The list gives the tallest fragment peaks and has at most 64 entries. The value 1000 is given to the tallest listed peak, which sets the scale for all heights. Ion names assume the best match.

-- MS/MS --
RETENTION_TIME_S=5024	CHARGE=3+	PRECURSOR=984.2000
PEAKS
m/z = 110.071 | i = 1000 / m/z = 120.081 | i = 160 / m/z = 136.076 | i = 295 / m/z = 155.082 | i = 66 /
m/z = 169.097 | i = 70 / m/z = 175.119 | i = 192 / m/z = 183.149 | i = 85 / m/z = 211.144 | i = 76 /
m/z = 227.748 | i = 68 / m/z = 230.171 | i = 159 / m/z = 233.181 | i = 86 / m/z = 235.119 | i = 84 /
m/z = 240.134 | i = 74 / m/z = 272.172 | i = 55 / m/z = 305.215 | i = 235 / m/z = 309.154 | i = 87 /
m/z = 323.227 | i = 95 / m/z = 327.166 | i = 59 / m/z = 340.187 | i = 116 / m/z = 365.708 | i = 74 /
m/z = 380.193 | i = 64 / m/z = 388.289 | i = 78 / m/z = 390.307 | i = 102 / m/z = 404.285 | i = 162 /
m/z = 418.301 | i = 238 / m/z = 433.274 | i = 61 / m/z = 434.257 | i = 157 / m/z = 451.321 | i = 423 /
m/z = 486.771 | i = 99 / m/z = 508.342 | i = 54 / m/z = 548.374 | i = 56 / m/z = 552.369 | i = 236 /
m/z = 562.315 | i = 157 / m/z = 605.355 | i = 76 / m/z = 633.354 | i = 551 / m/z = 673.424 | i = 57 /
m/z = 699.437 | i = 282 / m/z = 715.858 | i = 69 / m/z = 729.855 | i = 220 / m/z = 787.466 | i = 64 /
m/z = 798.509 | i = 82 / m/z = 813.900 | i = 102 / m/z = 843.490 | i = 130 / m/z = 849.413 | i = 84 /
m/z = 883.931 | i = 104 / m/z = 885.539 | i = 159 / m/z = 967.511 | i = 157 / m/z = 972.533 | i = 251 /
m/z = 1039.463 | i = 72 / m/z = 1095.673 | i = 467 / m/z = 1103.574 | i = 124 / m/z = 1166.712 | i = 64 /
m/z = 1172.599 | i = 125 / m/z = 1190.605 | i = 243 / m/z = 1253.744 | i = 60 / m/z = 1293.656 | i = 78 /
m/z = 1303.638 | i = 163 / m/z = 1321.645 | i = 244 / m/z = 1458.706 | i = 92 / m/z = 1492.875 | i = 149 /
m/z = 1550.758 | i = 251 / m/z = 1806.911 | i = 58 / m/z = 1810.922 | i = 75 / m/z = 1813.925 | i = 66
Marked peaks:
imm(H) 110.071
imm(F) 120.081
internal AP 169.097
internal PL-28 183.149
internal PL 211.144
internal HP 235.119
internal PAA 240.134
cleaved tag 305.215
internal PAAS 327.166
internal PLE 340.187
b1 434.257
y1 451.321
y2 552.369
b2 562.315
a3 605.355
b3 633.354
y3 699.437
b10(2+) 729.855
y4 798.509
b12(2+) 813.900
b5 843.490
b13(2+) 849.413
b14-18(2+) 883.931
y5 885.539
b6 972.533
y7 1095.673
b7 1103.574
y8 1166.712
b8-18 1172.599
b8 1190.605
y9 1253.744
a9 1293.656
b9-18 1303.638
b9 1321.645
b10 1458.706
y12 1492.875
First choice: [TMTpro]-EQAPLEMSMHPAASAPLSVFTK[TMTpro] 99%
Mods: a TMTpro tag on the N-terminus and a TMTpro tag on K22
Molecular formula: C119[13C]14H214N28[15N]4O38S2
Calculated mass: 2949.5589 Da
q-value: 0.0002
Protein match: Transcription initiation factor TFIID subunit 2 (TAF2, Q6P1X5)
Stretches of unproven order: P4-L5, P11-A12, P16-L17

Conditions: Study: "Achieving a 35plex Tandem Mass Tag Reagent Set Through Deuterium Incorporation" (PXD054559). Biological source: Homo sapiens. The sample: material: cells. Digested with trypsin. Fragmentation was carried out by HCD.